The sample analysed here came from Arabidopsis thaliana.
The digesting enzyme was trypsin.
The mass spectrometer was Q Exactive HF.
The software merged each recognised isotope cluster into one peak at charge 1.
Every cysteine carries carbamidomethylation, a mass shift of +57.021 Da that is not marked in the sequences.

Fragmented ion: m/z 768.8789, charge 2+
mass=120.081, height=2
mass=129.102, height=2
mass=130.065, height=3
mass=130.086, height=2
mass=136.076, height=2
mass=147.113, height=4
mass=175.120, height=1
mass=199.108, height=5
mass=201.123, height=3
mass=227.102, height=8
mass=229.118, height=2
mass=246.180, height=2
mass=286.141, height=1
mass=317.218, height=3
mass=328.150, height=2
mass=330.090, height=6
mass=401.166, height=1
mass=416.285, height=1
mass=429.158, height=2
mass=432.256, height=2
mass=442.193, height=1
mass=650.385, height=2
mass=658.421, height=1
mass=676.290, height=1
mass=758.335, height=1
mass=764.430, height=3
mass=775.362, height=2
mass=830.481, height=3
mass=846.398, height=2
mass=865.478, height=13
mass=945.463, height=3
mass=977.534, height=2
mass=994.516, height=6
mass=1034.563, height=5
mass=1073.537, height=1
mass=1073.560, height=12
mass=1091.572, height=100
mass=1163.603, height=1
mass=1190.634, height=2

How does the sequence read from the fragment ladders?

Precursor m/z 768.8789 at 2+ works out to 1535.743 Da neutral mass.

y-ion ladder, read starting at the C-terminus, from H2O plus a proton (19.018):
y1 147.113: +128.095 = K
y2 246.180: +99.067 = V
y3 317.218: +71.038 = A
y4 416.285: +99.067 = V
y6 650.385: +234.100 = a gap that could be A + Y, or F + S, or H + P
y7 764.430: +114.045 = N
y8 865.478: +101.048 = T
y9 994.516: +129.038 = E
y10 1091.572: +97.056 = P
y11 1190.634: +99.062 = V
The whole peptide (MH+) lies 346.12 above the last y ion, matching a gap that could be C(+57.02) + W

Result: [346.12]VPETN[234.100]VAVK, incomplete where a mass is shown.

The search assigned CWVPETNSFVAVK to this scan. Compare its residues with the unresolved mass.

C[Carbamidomethyl]W accounts for the 346.12 gap (calc. 346.110).
SF accounts for the 234.100 gap (calc. 234.100).
Peptide mass: 1535.744 Da (calculated).

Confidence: secure
Ion assignments:
1091.57,y10
865.48,y8
1073.56,y10-H2O
227.10,internal PE
994.52,y9
199.11,internal PE-CO
147.11,y1
317.22,y3
764.43,y7
328.15,internal PET
246.18,y2
120.08,imm F
650.39,y6
130.09,y1-NH3
129.10,y1-H2O
1190.63,y11
442.19,internal PETN
416.29,y4
676.29,internal PETNSF